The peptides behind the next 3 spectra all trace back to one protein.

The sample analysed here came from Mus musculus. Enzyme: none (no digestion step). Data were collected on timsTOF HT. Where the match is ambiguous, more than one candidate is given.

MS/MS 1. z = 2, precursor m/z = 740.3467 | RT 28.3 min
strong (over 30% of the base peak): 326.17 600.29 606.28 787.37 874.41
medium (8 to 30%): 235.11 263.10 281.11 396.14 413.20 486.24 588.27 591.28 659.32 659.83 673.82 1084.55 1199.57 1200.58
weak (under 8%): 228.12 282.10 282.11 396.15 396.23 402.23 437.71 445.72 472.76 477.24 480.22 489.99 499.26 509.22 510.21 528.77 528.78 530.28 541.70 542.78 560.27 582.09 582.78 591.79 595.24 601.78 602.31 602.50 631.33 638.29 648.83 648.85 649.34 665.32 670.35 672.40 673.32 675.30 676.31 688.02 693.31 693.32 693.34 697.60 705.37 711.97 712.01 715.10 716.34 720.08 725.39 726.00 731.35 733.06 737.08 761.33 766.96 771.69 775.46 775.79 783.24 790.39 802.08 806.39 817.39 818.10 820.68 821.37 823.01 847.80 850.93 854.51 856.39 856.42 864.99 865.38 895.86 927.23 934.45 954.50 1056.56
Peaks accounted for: 874.41 = b8, 606.28 = y5, 600.29 = b11(2+), 326.17 = PLD internal, 787.37 = b7, 396.14 = y3, 1200.58 = b11 M+1, 1084.55 = b10, 1199.57 = b11, 281.11 = y2, 413.20 = SPLD internal, 486.24 = b9(2+), 673.82 = b12(2+), 588.27 = y5-18, 659.32 = b5, 591.28 = b11-18(2+), 263.10 = y2-18, 693.31 = y6, 856.39 = b8-18, 731.35 = precursor-18(2+), 437.71 = b8(2+), 716.34 = b6, 542.78 = b10(2+), 665.32 = b12-17(2+), 509.22 = y4, 530.28 = b4, 675.30 = y6-18, 821.37 = y8
Candidates: {"LMREEGASPLDFD": "99%"}

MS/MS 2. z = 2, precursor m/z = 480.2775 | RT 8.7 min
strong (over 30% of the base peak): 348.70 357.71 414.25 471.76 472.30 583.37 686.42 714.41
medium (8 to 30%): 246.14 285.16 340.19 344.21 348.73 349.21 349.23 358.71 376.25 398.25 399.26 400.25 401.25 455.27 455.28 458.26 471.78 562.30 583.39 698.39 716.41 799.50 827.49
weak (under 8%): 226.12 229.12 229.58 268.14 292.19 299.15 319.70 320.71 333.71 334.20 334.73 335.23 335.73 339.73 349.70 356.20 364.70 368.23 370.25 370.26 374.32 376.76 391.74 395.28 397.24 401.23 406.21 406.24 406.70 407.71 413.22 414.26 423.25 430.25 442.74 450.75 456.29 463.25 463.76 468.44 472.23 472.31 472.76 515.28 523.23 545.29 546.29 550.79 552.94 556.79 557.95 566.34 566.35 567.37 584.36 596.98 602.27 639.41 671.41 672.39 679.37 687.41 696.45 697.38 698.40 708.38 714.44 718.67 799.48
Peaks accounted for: 583.37 = b5, 714.41 = b6, 686.42 = a6, 414.25 = b7(2+), 348.70 = b6-18(2+), 357.71 = b6(2+), 471.76 = precursor-17(2+), 455.28 = b4, 827.49 = b7, 285.16 = b2, 398.25 = b3, 799.50 = a7, 562.30 = y5, 246.14 = y2, 292.19 = b5(2+), 697.38 = b6-17, 566.34 = b5-17, 370.25 = a3, 229.12 = y2-17, 268.14 = b2-17, 430.25 = IGKM internal
Candidates: {"RQIGKMLN": "98%"}

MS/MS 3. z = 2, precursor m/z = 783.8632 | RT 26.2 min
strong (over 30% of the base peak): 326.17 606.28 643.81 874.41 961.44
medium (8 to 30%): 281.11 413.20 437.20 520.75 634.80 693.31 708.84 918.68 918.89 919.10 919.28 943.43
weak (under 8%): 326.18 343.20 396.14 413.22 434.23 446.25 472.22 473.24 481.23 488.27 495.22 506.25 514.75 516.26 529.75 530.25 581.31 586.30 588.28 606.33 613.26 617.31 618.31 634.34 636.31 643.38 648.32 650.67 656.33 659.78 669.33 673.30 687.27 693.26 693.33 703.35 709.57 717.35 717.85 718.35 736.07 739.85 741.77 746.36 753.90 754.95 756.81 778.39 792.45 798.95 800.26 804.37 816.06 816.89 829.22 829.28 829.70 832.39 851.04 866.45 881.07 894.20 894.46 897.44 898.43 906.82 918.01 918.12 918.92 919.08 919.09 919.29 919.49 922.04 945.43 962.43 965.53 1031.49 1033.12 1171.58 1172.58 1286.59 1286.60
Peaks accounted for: 606.28 = y5, 961.44 = b9, 326.17 = PLD internal, 643.81 = b12(2+), 874.41 = b8, 693.31 = y6, 520.75 = b10-18(2+), 281.11 = y2, 413.20 = SPLD internal, 943.43 = b9-18, 708.84 = b13-17(2+), 634.80 = b12-18(2+), 1172.58 = b11 M+1, 586.30 = b11(2+), 588.28 = y5-18, 481.23 = b9(2+), 1171.58 = b11, 396.14 = y3, 718.35 = b13(2+) M+2, 746.36 = b6, 473.24 = PLDF internal, 617.31 = b5, 1286.60 = b12, 717.35 = b13(2+), 717.85 = b13(2+) M+1, 488.27 = b4, 472.22 = b9-18(2+), 529.75 = b10(2+)
Candidates: {"ALM[Oxidation]REEGASPLDFD": "99%"}

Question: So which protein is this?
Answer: Vesicle-fusing ATPase (Nsf, P46460).

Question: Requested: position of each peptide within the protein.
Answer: RQIGKMLN (271-278), ALMREEGASPLDFD (731-744), LMREEGASPLDFD (732-744).

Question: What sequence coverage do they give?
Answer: 22 of 744 residues; coverage 3%.